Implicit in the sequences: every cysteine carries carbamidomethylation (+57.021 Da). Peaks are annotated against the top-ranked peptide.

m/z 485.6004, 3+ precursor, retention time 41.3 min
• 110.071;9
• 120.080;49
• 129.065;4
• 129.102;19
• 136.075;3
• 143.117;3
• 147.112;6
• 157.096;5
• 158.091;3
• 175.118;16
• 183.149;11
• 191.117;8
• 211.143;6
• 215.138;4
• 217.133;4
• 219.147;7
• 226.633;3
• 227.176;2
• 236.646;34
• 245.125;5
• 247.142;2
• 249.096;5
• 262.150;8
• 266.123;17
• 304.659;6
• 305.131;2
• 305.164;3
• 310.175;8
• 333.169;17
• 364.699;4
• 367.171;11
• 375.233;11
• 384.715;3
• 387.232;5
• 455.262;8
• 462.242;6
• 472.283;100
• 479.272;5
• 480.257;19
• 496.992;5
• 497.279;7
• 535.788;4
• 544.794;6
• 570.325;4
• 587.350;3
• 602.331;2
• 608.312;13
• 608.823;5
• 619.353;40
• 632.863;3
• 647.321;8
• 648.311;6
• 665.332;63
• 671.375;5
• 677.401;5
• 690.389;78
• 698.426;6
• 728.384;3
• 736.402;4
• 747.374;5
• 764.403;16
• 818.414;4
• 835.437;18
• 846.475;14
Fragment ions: 110.07 -> H immonium, 120.08 -> F immonium, 129.10 -> internal GV-CO, 157.10 -> internal GV, 158.09 -> y1-NH3+, 175.12 -> y1+, 183.15 -> internal PI-CO, 211.14 -> internal PI, 215.14 -> internal TL, 236.65 -> y4++, 245.13 -> y2-NH3+, 249.10 -> b2-NH3+, 262.15 -> y2+, 266.12 -> b2+, 304.66 -> b5++, 333.17 -> b6++, 367.17 -> b3+, 375.23 -> y3+, 455.26 -> y4-NH3+, 462.24 -> b4-H2O+, 472.28 -> y4+, 480.26 -> b4+, 602.33 -> y5-NH3+, 608.31 -> b5+, 619.35 -> y5+, 647.32 -> b6-H2O+, 648.31 -> b6-NH3+, 665.33 -> b6+, 690.39 -> y6+, 736.40 -> a7+, 747.37 -> b7-NH3+, 764.40 -> b7+, 818.41 -> b8-NH3+, 835.44 -> b8+, 846.48 -> y8+
Peptide: HQTLQGVAFPISR at M+1
Confidence in the match: probable
Molecular formula: C65H104N20O18; Monoisotopic mass: 1452.7837 Da; Share of listed intensity explained: 83%; Protein: Twinfilin-1 (TWF1, Q12792); Organism: Homo sapiens; Observed mass: 1453.779 Da (M+1 peak)

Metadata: The sample under study is from Homo sapiens. The proteins were cleaved with trypsin. Fragmentation was carried out by HCD.